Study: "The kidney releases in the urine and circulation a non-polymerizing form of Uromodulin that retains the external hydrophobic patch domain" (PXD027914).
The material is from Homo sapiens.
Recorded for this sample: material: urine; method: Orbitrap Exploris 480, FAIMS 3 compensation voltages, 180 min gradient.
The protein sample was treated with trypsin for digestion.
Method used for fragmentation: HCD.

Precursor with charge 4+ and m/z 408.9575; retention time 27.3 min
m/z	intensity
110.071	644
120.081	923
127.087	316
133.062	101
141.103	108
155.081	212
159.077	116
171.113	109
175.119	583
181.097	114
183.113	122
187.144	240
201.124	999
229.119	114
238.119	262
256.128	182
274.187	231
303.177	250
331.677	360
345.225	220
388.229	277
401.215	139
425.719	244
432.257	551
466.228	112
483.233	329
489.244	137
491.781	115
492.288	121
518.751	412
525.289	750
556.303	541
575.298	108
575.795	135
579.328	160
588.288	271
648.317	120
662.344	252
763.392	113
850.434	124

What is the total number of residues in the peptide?
It contains 15 residues.

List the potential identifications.
DLGPTLAN(deam)STHHNVR (very strong, 99%)

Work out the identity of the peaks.
175.119  y(1)
274.187  y(2)
388.229  y(3)
525.289  y(4)
662.344  y(5)
331.677  y(5)++
763.392  y(6)
850.434  y(7)
425.719  y(7)++
483.233  y(8)++
518.751  y(9)++
575.298  y(10)++
229.119  b(2)
466.228  b(5)-H2O
201.124  a(2)
127.087  internal GP-CO
155.081  internal GP
171.113  internal LG
238.119  internal GPT-H2O
256.128  internal GPT
110.071  immonium H
575.795  y(10)++ iso1

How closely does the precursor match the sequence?
That is an error of -0.4 ppm, since the calculated m/z is 408.9577.

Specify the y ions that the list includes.
y1, y2, y3, y4, y5, y6, y7, y8, y9 and y10.

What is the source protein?
Lysosomal acid glucosylceramidase (GBA1, P04062), residues 302 to 316.

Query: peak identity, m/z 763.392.
m/z 763.392, ion y(6), the last 6 residues (THHNVR), charge 1+.